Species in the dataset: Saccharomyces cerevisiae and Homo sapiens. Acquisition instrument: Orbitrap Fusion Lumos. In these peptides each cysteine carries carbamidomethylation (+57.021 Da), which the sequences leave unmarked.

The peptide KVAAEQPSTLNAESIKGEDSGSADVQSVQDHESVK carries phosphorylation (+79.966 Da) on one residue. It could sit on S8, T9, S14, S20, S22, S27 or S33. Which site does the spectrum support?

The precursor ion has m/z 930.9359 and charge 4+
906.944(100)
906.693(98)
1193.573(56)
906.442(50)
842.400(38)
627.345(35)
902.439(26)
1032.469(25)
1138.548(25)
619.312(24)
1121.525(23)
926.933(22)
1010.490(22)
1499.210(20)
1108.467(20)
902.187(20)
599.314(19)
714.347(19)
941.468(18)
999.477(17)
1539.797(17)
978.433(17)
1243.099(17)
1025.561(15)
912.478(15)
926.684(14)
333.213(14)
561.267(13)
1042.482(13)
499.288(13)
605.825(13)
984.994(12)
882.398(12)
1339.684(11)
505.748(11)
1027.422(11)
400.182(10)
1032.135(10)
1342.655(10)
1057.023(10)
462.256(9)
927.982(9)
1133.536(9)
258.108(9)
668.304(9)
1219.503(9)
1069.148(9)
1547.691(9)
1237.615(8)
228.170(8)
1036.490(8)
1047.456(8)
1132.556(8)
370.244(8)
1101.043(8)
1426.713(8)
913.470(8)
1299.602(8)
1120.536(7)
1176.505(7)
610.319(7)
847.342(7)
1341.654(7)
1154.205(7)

The site that agrees with y11^2+ at 668.304, y9 at 1108.467 and b25^2+ at 1243.099 is S27 and not S22. Compatible with y5 at 599.314, y6 at 714.347 and y7 at 842.400: S27. Not compatible: S33. The signal assigned to b21^2+ at 1057.023, y9 at 1108.467 and b25^2+ at 1243.099 is compatible with S27 and not with S20. KVAAEQPSTLNAESIKGEDSGSADVQS[+79.9663]VQDHESVK, with S27 as the site.

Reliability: 99%
Fragment annotation: 333.21 = y3 | 462.26 = y4 | 599.31 = y5 | 714.35 = y6 | 842.40 = y7 | 941.47 = y8 | 1108.47 = y9 | 668.30 = y11^2+ | 1027.42 = y19^2+ | 1547.69 = y29^2+ | 1032.14 = y29^3+ | 228.17 = b2 | 370.24 = b4 | 499.29 = b5 | 627.35 = b6 | 912.48 = b9 | 1025.56 = b10 | 605.83 = b12^2+ | 1339.68 = b13 | 1426.71 = b14 | 1539.80 = b15 | 984.99 = b19^2+ | 1057.02 = b21^2+ | 1193.57 = b24^2+ | 1243.10 = b25^2+ | 1010.49 = y9-H3PO4 | 505.75 = y9-H3PO4^2+ | 1138.55 = y10-H3PO4 | 1219.50 = y10-NH3 | 1237.62 = y11-H3PO4 | 619.31 = y11-H3PO4^2+ | 978.43 = y19-H3PO4^2+ | 1042.48 = y20-H3PO4^2+ | 1299.60 = y25-H3PO4^2+ | 610.32 = b6-NH3 | 1341.65 = b27-H3PO4^2+ | 906.44 = prec-H3PO4^4+ | 926.68 = prec-NH3^4+ | 258.11 = int. EQ | 400.18 = int. AAEQ | 906.69 = prec-H3PO4^4+ iso1 | 906.94 = prec-H3PO4^4+ iso2 | 913.47 = b9 iso1 | 926.93 = prec-NH3^4+ iso1 | 1032.47 = y29^3+ iso1